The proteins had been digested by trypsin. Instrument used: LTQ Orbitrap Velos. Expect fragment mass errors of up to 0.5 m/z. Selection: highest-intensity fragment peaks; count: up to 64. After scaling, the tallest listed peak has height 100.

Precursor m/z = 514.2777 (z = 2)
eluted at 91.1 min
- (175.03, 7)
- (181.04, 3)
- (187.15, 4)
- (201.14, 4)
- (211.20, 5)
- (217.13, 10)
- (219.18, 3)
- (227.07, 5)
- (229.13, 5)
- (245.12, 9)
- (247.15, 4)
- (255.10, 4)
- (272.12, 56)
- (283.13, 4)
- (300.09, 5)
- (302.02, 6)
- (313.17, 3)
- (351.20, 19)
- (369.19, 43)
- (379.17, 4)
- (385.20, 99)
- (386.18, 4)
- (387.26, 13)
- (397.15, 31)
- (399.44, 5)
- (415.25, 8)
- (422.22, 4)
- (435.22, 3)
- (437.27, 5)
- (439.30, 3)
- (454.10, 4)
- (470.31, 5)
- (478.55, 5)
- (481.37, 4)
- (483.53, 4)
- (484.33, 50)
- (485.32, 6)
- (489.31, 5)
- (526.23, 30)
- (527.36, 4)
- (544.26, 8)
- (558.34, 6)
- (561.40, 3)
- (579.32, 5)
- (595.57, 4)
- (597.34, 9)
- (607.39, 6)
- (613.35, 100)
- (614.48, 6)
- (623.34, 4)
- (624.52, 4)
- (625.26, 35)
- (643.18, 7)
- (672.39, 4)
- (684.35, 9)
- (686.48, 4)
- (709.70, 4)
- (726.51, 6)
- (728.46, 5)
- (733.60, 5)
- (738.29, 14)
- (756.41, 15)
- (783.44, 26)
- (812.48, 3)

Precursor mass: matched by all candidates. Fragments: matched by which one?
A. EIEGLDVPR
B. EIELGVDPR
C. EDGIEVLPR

EDGIEVLPR, listed as C. Matched b and y ions by option: 4 for A, 5 for B and 13 for C.

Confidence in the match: confident, 99%
Marked peaks: [(175.03, "y1"), (217.13, "a2"), (227.07, "b2-18"), (245.12, "b2"), (255.10, "y2-17"), (272.12, "y2"), (302.02, "b3"), (385.20, "y3"), (386.18, "y3 iso1"), (387.26, "a4"), (397.15, "b4-18"), (415.25, "b4"), (484.33, "y4"), (485.32, "y4 iso1"), (526.23, "b5-18"), (527.36, "b5-18 iso1"), (544.26, "b5"), (613.35, "y5"), (614.48, "y5 iso1"), (625.26, "b6-18"), (726.51, "y6"), (738.29, "b7-18"), (756.41, "b7"), (783.44, "y7")]